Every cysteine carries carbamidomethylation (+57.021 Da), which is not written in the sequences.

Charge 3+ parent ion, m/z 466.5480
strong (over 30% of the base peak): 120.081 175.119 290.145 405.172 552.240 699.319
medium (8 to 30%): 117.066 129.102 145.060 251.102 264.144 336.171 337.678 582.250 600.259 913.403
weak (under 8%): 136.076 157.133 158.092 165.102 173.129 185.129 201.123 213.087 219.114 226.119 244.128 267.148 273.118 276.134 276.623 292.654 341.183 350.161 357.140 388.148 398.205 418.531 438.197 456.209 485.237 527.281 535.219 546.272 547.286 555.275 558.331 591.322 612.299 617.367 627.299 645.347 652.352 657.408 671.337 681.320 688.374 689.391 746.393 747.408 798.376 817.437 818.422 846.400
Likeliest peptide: SGPDKDVFFDDR
ID confidence: 99%
Modified residues: none
Calculated mass: 1396.6259 Da
Precursor error: -2.7 ppm
Matched intensity: 75%
Cleavages seen: 9 of 11
Measured neutral mass: 1396.622 Da
Residues the ladder does not order: S1-G2, P3-D4
Matched peaks:
120.08  Imm-F
290.15  y_2
552.24  y_4
699.32  precursor^2
405.17  y_3
175.12  y_1
600.26  b_6
913.40  y_7
582.25  b_6-H2O
117.07  a_2
145.06  b_2
456.21  int PDKD
798.38  y_6
341.18  int PDK
213.09  int PD
555.28  int PDKDV
276.62  y_4^2
485.24  b_5
158.09  y_1-NH3
846.40  b_8
273.12  y_2-NH3
681.32  b_7-H2O
418.53  y_10^3
357.14  b_4
244.13  int DK
388.15  y_3-NH3
398.21  int GPDK
535.22  y_4-NH3
350.16  y_5^2
627.30  y_10^2

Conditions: Material from Homo sapiens was analysed. Precursor fragmentation: HCD.